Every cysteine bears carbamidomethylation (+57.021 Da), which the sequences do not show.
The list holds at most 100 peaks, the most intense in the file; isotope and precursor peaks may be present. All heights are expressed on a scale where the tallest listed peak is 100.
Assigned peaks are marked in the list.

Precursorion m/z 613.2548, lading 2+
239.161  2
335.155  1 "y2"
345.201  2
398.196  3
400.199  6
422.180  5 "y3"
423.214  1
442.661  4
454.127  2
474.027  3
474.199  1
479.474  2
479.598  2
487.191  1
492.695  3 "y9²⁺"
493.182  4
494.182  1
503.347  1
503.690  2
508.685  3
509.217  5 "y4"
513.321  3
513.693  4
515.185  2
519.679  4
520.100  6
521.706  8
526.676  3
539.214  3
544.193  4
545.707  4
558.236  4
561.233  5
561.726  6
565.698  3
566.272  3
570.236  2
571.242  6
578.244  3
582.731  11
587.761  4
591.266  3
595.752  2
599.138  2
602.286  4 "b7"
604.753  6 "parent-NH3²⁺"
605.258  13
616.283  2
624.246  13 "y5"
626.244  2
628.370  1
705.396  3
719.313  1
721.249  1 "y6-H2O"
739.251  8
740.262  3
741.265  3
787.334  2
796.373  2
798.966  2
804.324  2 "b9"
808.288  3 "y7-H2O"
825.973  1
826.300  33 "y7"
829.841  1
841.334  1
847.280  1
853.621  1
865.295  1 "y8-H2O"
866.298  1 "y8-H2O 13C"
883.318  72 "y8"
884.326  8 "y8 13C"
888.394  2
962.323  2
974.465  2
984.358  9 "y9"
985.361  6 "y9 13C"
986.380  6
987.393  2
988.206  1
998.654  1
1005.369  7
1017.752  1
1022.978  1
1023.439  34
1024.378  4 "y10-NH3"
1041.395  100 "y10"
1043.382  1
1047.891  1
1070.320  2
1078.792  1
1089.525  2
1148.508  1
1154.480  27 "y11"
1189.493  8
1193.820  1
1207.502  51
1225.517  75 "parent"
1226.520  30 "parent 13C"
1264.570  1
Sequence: ALGTGSDDSSCR
Probability: 0.90
Formula: C45H76N16O22S; Monoisotopic mass: 1224.5041 Da; Bond coverage: 9 of 11; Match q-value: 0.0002; Precursor neutral mass: 1224.495 Da; Residues whose order the peaks leave open: S6-D7, C11-R12

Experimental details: This one is from Phytophthora nicotianae. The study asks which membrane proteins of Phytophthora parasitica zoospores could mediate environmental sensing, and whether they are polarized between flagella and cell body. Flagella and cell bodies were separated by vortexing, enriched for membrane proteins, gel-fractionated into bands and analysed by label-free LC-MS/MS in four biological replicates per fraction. Experimental condition: material: zoospore flagella membrane fraction; time: zoospore stage; medium: V8 liquid medium, then 2% water agar for 7 days, zoospores released in water; extract: membrane-enriched (Mem-PER), SDS-PAGE gel band in-gel tryptic digest. Digestion enzyme: trypsin. Mass spectrometer used: timsTOF Pro.